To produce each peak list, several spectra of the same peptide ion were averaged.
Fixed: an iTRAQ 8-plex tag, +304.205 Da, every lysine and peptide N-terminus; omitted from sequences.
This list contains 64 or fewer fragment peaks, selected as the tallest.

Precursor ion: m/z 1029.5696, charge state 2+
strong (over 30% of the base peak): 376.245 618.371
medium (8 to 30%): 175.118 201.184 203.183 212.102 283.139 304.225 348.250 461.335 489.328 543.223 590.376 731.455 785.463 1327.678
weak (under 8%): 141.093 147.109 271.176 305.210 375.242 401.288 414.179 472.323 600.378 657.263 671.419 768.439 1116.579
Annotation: y1 +R 175.118; y3 +LI 401.288; y4 +A 472.323; y6 +GA 600.378; y7 +A 671.419; y8 +N 785.463; y11 +AME 1116.579; y13 +PN 1327.678; b1 +A 376.245; b2 +I 489.328; b3 +E 618.371; b4 +L 731.455; y2-NH3 271.176; y8-NH3 768.439; a1 348.250; a2 461.335; a3 590.376; internal PN 212.102; internal PNA 283.139; internal PNAM 414.179; internal PNAME 543.223; internal PNAMEN 657.263; cleaved tag 305.210
Best hit: AIELPNAMENAGAALIR
Certainty: 99%
Mods: only the fixed ones
Chemical formula: C82[13C]7H152N25[15N]O27S
Monoisotopic mass: 2057.1246 Da
Backbone bonds with an ion: 11 of 16
Protein match: Chaperonin 60 subunit alpha 1, chloroplastic (CPN60A1, P21238)
Position in protein: 103-119
Taxon: Arabidopsis thaliana
Residues whose order the peaks leave open: P5-N6, A7-E9, G12-A13

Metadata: The analysed material came from Arabidopsis thaliana. Acquired with HCD fragmentation.